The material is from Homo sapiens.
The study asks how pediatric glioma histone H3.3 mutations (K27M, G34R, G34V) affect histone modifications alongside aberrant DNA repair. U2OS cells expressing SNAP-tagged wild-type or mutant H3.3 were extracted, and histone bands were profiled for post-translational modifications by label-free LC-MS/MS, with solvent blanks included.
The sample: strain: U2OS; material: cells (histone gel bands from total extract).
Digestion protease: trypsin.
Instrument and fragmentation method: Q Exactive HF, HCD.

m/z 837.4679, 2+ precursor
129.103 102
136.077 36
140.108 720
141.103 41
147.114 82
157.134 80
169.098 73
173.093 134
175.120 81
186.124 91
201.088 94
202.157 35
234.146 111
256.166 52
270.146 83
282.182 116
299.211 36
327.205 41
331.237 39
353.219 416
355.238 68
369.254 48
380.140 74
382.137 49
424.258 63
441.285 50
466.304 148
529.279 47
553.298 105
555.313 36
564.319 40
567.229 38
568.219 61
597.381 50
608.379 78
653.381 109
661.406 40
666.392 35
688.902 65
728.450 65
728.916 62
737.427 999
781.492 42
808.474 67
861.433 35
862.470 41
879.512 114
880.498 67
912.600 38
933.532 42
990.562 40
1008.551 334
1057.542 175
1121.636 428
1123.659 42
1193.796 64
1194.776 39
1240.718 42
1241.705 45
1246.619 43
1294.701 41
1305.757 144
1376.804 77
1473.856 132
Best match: AEPAK(prop)IEAFRASLSK (probable)
Modified residues: propionylation on K5; Molecular formula: C75H124N20O23; Monoisotopic mass: 1672.9148 Da; Explained intensity: 60%; Source protein: Phosphoglycerate kinase 1 (PGK1, P00558); Species: Homo sapiens; Measured neutral mass: 1672.921 Da; Residues the ladder does not order: A1-E2, R10-L13
Fragment ions: 129.103 is y1-18, 141.103 is int PA-28, 147.114 is y1, 169.098 is int PA, 173.093 is a2, 201.088 is b2, 234.146 is y2, 256.166 is int AK(prop), 270.146 is a3, 353.219 is int PAK(prop), 369.254 is int AK(prop)I, 466.304 is int PAK(prop)I, 553.298 is b5, 653.381 is y11(2+), 661.406 is y6, 666.392 is b6, 688.902 is y12(2+), 728.916 is y13-17(2+), 737.427 is y13(2+), 808.474 is y7, 862.470 is y8-17, 879.512 is y8, 1008.551 is y9, 1121.636 is y10, 1305.757 is y11, 1376.804 is y12, 1473.856 is y13